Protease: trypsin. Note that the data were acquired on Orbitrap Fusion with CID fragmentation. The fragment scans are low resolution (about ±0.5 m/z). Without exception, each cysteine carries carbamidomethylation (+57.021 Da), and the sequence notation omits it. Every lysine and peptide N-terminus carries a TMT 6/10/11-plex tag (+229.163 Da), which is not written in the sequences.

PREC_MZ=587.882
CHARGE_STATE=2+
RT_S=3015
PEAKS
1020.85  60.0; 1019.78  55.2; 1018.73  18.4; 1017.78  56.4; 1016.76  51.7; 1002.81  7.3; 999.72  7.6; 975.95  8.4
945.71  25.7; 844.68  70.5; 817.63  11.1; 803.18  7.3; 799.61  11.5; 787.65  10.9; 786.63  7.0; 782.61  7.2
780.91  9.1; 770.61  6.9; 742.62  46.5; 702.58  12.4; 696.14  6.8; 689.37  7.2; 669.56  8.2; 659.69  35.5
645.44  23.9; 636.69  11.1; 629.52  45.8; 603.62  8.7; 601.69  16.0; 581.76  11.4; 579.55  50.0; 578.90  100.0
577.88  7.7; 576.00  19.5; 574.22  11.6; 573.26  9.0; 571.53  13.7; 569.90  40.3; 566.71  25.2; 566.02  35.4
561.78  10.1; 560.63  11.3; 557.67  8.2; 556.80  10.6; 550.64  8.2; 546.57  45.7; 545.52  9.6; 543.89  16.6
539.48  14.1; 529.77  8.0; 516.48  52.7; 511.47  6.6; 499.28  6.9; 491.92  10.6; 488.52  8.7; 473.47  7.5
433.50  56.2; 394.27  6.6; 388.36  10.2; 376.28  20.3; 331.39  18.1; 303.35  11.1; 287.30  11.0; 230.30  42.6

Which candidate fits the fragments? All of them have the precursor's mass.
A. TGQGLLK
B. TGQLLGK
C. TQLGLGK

(B)
Series b and y, matched ions: 10 for A, 13 for B and 9 for C.

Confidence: firm
Assigned peaks:
| m/z | ion |
|---|---|
| 376.28 | y1+ |
| 433.50 | y2+ |
| 546.57 | y3+ |
| 659.69 | y4+ |
| 787.65 | y5+ |
| 394.27 | y5++ |
| 844.68 | y6+ |
| 331.39 | b1+ |
| 388.36 | b2+ |
| 516.48 | b3+ |
| 629.52 | b4+ |
| 742.62 | b5+ |
| 799.61 | b6+ |
| 770.61 | y5-NH3+ |
| 499.28 | b3-NH3+ |
| 782.61 | b6-NH3+ |
| 303.35 | a1+ |
| 488.52 | a3+ |
| 578.90 | precursor-H2O++ |